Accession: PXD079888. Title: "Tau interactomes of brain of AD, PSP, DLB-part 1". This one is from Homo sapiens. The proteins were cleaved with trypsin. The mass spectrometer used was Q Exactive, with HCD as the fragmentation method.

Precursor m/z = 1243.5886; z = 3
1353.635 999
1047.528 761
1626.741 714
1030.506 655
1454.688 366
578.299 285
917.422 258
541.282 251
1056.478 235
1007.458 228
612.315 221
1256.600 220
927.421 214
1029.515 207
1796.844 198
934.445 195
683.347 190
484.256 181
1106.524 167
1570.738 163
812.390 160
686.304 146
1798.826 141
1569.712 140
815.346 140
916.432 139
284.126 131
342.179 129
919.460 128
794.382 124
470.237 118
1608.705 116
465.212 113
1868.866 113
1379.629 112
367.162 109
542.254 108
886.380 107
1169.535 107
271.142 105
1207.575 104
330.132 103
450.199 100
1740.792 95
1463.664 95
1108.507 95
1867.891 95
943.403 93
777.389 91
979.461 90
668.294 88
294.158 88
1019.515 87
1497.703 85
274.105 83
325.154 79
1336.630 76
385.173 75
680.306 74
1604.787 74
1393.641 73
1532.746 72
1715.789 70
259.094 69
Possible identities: {"QAAAQPHTEIPEGTTAEEAGIGDTPSLEDEAAGHVTQ": "99%"}
Mods: none | Calculated monoisotopic mass: 3727.7085 Da | Precursor error: +9.5 ppm | Intensity explained: 74% | Bonds covered: 21 of 36 | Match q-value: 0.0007 | Species: Homo sapiens | Precursor neutral mass: 3727.744 Da | Specificity: one end was not made by the enzyme | Residues whose order the peaks leave open: Q1-A3, P6-E9, P11-T15, A16-E18, G20-I21, H34-Q37
Fragment assignments:
m/z 484.256: y4+
m/z 541.282: y5+
m/z 612.315: y6+
m/z 683.347: y7+
m/z 812.390: y8+
m/z 927.421: y9+
m/z 1056.478: y10+
m/z 1169.535: y11+
m/z 1256.600: y12+
m/z 1353.635: y13+
m/z 1454.688: y14+
m/z 1569.712: y15+
m/z 1626.741: y16+
m/z 1796.844: y18+
m/z 1867.891: y19+
m/z 271.142: b3+
m/z 342.179: b4+
m/z 470.237: b5+
m/z 934.445: b9+
m/z 1047.528: b10+
m/z 1532.746: b15+
m/z 794.382: y8-H2O+
m/z 1336.630: y13-NH3+
m/z 1608.705: y16-H2O+
m/z 325.154: b4-NH3+
m/z 916.432: b9-H2O+
m/z 917.422: b9-NH3+
m/z 1029.515: b10-H2O+
m/z 1030.506: b10-NH3+
m/z 1715.789: b17-NH3+
m/z 259.094: internal-EE
m/z 274.105: internal-GDT
m/z 284.126: internal-PEG
m/z 294.158: internal-GHV
m/z 330.132: internal-AEE
m/z 385.173: internal-PEGT
m/z 465.212: internal-PHTE
m/z 578.299: internal-PHTEI